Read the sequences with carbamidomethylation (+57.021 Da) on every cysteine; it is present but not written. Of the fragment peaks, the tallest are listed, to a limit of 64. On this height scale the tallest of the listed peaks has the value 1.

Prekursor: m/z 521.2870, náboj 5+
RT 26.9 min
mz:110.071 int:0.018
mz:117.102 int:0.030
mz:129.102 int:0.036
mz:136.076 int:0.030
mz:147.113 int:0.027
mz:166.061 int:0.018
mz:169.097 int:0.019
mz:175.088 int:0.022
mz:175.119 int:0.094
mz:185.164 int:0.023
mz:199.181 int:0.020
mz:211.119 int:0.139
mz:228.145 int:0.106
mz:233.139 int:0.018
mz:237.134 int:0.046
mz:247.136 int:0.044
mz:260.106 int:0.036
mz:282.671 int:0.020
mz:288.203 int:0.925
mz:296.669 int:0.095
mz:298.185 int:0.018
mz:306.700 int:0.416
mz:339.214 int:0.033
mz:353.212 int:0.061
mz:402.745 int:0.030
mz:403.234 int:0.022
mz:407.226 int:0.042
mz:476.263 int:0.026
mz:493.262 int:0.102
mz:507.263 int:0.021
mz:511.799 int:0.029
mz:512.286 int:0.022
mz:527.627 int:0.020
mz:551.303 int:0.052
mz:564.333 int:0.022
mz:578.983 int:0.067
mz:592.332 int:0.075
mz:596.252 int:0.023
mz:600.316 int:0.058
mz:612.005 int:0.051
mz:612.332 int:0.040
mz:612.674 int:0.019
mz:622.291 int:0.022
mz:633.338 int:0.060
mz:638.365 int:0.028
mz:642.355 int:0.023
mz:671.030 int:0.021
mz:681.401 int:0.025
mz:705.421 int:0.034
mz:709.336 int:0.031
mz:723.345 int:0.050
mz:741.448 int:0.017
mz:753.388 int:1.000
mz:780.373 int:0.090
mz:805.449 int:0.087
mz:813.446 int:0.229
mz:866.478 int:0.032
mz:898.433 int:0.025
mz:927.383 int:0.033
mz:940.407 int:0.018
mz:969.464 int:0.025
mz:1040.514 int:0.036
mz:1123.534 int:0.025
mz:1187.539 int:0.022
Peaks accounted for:
175.119,y(1) +R
306.700,y(5)(2+)
527.627,y(14)(3+)
551.303,y(15)(3+) +A
600.316,y(16)(3+) +M(ox)
633.338,y(17)(3+) +V
671.030,y(18)(3+) +I
493.262,b(4)
247.136,b(4)(2+)
592.332,b(5) +V
296.669,b(5)(2+)
705.421,b(6) +I
353.212,b(6)(2+)
402.745,b(7)(2+) +V
476.263,b(8)(2+) +M(ox)
298.185,y(5)-NH3(2+)
512.286,y(9)-H2O(2+)
564.333,a(5)
110.071,immonium H
Potential peptides:
* QRAHVIVM(ox)AATNRPNSIDPALRR (probable, 90%)
Modifications: oxidation on M8 | Elemental formula: C109H188N40O32S | Precursor mass error: -1.8 ppm | Intensity explained: 26% | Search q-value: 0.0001 | Protein match: Transitional endoplasmic reticulum ATPase (VCP, P55072) | Species: Homo sapiens | Precursor neutral mass: 2601.399 Da
Apparently also in the isolation window: VCALMSCAK (2+), giving y(1) 147.113, b(2) 260.106, y(5) 596.252, y(6) 709.336, y(7) 780.373, y(8) 940.407

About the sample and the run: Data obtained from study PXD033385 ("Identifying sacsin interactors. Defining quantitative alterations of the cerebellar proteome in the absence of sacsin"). Species listed for the study: Homo sapiens and Mus musculus. Experimental condition: strain: C57BL/6; material: cerebellum; genotype: Sacs knockout; extract: whole tissue lysate (8 M urea); method: Orbitrap Exploris 480. Protein digestion was performed with trypsin. Method used for fragmentation: HCD.